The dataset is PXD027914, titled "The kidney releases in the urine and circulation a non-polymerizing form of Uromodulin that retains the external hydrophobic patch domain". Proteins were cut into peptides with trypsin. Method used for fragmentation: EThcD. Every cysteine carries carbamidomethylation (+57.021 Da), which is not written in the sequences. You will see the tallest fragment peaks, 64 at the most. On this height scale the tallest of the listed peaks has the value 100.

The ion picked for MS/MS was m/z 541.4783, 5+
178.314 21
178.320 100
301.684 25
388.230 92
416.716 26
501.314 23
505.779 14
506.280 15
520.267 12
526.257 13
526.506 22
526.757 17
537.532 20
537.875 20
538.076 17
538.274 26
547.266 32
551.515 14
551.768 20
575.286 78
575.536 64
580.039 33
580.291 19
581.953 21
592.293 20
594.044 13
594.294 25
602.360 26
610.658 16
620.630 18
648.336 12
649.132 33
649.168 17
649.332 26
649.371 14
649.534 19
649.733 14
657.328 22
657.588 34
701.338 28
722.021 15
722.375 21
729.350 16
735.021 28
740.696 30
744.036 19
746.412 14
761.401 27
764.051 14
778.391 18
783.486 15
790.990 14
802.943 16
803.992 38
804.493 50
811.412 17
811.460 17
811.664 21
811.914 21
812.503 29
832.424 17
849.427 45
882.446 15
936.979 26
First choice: MRIGHGYDVHRFAEGDFITLGGVR (90%)
PTMs: none; Mass error: +1.9 ppm; Intensity explained: 33%
Marked peaks: 301.684 y6 2+; 388.230 y4; 416.716 c7 2+; 501.314 y5; 537.875 precursor-H2O 5+; 538.076 precursor-NH3 5+; 538.274 precursor-NH3 5+ M+1; 581.953 c15 3+; 592.293 c10 2+; 602.360 y6; 701.338 b18 3+; 735.021 b19 3+; 740.696 c19 3+; 744.036 z20 3+; 761.401 z14 2+; 778.391 c20 3+; 832.424 c7; 849.427 c23 3+; 936.979 z17 2+